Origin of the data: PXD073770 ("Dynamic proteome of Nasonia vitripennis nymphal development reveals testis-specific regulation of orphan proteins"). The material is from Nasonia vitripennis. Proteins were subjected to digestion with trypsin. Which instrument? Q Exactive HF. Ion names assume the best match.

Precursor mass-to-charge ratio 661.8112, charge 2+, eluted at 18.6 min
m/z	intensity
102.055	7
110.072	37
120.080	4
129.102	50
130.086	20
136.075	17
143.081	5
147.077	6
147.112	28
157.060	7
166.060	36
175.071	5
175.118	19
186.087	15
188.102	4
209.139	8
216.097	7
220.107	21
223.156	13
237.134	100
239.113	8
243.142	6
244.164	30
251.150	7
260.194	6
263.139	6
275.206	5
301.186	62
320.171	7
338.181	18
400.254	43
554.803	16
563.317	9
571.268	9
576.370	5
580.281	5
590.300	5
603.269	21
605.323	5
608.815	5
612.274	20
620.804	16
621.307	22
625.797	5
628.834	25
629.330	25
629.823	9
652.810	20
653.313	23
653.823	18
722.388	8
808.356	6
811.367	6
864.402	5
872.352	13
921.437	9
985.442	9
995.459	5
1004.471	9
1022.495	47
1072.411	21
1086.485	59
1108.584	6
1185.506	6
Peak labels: [(175.118, "y1"), (872.352, "y7"), (985.442, "y8"), (1086.485, "y9"), (612.274, "y10^2"), (237.134, "b2"), (338.181, "b3"), (808.356, "y7-CH4SO"), (921.437, "y8-CH4SO"), (580.281, "y10-CH4SO^2"), (603.269, "y10-H2O^2"), (320.171, "b3-H2O"), (209.139, "a2"), (652.810, "prec-H2O^2"), (102.055, "immonium E"), (110.072, "immonium H"), (136.075, "immonium Y"), (653.313, "prec-H2O^2 13C")]
Proposed peptide: VHTINM(ox)SYGER [confident, 99%]
Monoisotopic mass: 1321.6085 Da
Explained intensity: 37%
From protein: Tripeptidyl-peptidase 2 (100122357, A0A7M7IQV3)
Location: 325-335
Residues whose order the peaks leave open: N5-E10